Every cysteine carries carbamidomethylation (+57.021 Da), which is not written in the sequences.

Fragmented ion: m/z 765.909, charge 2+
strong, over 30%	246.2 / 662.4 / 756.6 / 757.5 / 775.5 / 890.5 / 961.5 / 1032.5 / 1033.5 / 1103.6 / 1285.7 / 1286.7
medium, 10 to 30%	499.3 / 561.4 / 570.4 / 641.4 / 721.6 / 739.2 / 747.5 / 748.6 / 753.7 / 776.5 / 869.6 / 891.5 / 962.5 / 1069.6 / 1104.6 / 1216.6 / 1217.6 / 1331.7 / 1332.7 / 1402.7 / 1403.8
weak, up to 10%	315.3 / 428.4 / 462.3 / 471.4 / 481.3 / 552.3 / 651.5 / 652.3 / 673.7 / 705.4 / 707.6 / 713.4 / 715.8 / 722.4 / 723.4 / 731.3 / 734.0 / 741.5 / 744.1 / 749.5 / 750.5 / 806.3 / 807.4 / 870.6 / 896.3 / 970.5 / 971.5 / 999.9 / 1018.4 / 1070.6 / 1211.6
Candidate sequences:
- KADLAAADLTVTDAR [high]
PTMs: none
Molecular formula: C64H111N19O24
Theoretical neutral mass: 1529.8049 Da
Share of listed intensity explained: 70%
Backbone bonds with an ion: 12 of 14
Fragment ions:
246.2  y2
315.3  b3
428.4  b4
462.3  y4
471.4  a5
481.3  b5-H2O
499.3  b5
552.3  b6-H2O
561.4  y5
570.4  b6
641.4  b7
662.4  y6
775.5  y7
776.5  y7 iso1
869.6  b9
870.6  b9 iso1
890.5  y8
891.5  y8 iso1
961.5  y9
962.5  y9 iso1
970.5  b10
1032.5  y10
1033.5  y10 iso1
1069.6  b11
1070.6  b11 iso1
1103.6  y11
1104.6  y11 iso1
1216.6  y12
1217.6  y12 iso1
1285.7  b13
1286.7  b13 iso1
1331.7  y13
1332.7  y13 iso1
1402.7  y14
1403.8  y14 iso1

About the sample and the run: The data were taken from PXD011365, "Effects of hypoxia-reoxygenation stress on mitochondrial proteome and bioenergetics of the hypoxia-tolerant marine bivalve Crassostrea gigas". Sample organism: Magallana gigas. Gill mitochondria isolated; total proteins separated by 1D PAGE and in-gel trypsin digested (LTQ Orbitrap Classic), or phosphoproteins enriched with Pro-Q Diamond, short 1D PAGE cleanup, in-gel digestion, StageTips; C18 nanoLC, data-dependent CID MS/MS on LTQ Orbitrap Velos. Digestion was done with trypsin. Fragment tolerance: 0.5 m/z.